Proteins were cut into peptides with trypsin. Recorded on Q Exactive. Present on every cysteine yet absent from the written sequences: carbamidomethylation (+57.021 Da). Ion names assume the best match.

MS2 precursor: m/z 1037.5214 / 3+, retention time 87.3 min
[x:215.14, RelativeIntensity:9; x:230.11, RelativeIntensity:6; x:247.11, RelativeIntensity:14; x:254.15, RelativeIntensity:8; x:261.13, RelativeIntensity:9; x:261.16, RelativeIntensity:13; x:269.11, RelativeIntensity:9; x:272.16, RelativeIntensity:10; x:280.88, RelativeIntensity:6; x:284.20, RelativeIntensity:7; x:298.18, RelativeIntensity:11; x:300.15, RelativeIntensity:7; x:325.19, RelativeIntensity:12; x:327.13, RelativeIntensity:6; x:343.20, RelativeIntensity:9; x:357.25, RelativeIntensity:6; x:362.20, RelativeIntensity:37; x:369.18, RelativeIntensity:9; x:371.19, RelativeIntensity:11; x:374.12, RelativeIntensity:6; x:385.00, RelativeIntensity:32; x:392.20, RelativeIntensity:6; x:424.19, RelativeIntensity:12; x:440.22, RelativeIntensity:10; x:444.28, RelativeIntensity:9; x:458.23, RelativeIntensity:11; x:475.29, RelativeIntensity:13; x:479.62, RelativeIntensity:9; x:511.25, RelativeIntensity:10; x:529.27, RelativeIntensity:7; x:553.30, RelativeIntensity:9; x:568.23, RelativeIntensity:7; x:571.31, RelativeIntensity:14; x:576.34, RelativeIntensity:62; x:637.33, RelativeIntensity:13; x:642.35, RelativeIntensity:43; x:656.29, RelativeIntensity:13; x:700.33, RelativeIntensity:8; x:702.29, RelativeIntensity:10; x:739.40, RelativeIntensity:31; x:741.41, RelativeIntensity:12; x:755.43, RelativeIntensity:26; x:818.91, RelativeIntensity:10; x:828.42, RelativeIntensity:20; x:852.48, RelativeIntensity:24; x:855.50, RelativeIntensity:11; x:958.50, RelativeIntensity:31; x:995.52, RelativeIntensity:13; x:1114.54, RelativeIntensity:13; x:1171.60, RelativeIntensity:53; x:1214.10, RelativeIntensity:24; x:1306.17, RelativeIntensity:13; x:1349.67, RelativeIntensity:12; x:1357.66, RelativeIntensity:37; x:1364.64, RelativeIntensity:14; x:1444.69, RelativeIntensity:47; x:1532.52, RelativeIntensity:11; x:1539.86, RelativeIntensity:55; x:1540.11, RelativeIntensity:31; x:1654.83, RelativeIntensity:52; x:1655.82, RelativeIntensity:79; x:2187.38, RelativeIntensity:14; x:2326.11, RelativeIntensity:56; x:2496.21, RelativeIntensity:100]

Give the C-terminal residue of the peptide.
K (lysine).

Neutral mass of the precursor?
3109.542 Da, the result of (m/z minus 1.00728) times 3.

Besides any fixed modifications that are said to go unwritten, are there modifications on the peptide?
No, none to report.

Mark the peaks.
* 261.16 = y_2
* 362.20 = y_3
* 475.29 = y_4
* 576.34 = y_5
* 739.40 = y_6
* 852.48 = y_7
* 1171.60 = y_10
* 1357.66 = y_12
* 1444.69 = y_13
* 1654.83 = y_15
* 300.15 = b_3
* 458.23 = b_5
* 571.31 = b_6
* 642.35 = b_7
* 755.43 = b_8
* 818.91 = y_15-H2O 2+
* 369.18 = b_4-H2O
* 440.22 = b_5-H2O
* 553.30 = b_6-H2O
* 272.16 = a_3
* 284.20 = internal-ALV
* 298.18 = internal-PLS
* 343.20 = internal-SALA
* 374.12 = internal-DEE

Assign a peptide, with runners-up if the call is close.
ADLSALALVADEESAPLSGEGDFLYTLTNK
Estimated confidence: confident

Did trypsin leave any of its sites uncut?
Missed sites: 0.

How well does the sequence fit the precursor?
Against the calculated m/z of 1037.5187, the error is +2.6 ppm.

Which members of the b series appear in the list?
b3, b5, b6, b7 and b8.

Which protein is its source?
Tetratricopeptide repeat protein (TPHV1_10338, A0A0B7GUN1, Treponema phagedenis), residues 183 to 212; number of other genes with the same peptide: 1.